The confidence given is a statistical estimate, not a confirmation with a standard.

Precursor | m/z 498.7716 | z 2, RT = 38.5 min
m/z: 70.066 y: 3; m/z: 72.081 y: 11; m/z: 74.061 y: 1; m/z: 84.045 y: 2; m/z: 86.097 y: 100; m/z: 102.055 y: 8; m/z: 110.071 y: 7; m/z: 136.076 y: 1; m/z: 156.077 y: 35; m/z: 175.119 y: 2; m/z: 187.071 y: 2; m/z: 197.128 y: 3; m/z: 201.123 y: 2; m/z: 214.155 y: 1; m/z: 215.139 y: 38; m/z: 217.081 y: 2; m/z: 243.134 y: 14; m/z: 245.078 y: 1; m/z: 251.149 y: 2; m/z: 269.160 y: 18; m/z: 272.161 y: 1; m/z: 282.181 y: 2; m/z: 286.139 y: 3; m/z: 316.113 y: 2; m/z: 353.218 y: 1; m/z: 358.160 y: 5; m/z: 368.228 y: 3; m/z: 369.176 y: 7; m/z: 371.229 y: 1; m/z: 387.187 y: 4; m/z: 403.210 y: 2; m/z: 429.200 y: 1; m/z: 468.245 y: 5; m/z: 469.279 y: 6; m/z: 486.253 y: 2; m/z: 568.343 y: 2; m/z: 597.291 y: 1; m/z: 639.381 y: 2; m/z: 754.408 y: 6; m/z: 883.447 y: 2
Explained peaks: immonium L/I 86.10, a2 215.14, y1 156.08, y2 269.16, b2 243.13, immonium V 72.08, immonium E 102.06, immonium H 110.07, y7 754.41, y4 469.28, b3 358.16, internal DAVT 387.19, y3 368.23, internal DAV 286.14, internal VT 201.12, internal DA 187.07, y5 568.34, internal EDA 316.11, immonium E-H2O 84.05, internal ED-CO 217.08, y6 639.38, y8 883.45, y2-H2O 251.15, internal ED 245.08, internal AVT 272.16, immonium T 74.06, b4 429.20, internal AVTV 371.23
Best match: LEDAVTVLH [0.99]
Mods: none; Theoretical neutral mass: 995.5288 Da; Precursor error: -0.1 ppm; Backbone bonds with an ion: 8 of 8; From protein: Aerotaxis receptor (aer, P50466); Location: 498-506; Protein's organism: Escherichia coli; Neutral mass: 995.529 Da; Residues whose order the peaks leave open: none

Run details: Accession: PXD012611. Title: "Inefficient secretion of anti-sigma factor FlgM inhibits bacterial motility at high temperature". Sample organism: Escherichia coli. The study compares the proteome and transcriptome of Escherichia coli grown at 37°C and at febrile 42°C to explain why motility drops at high temperature. Proteomes were measured by data-independent acquisition, with a project-specific spectral library built from a pooled peptide sample split into high-pH fractions. Sample details: run type: fraction series; material: cells; pool: peptides of all growth temperatures (37°C and 42°C); extract: high pH reversed-phase peptide fraction. Digested with trypsin. Measurements were performed with Q Exactive as the instrument.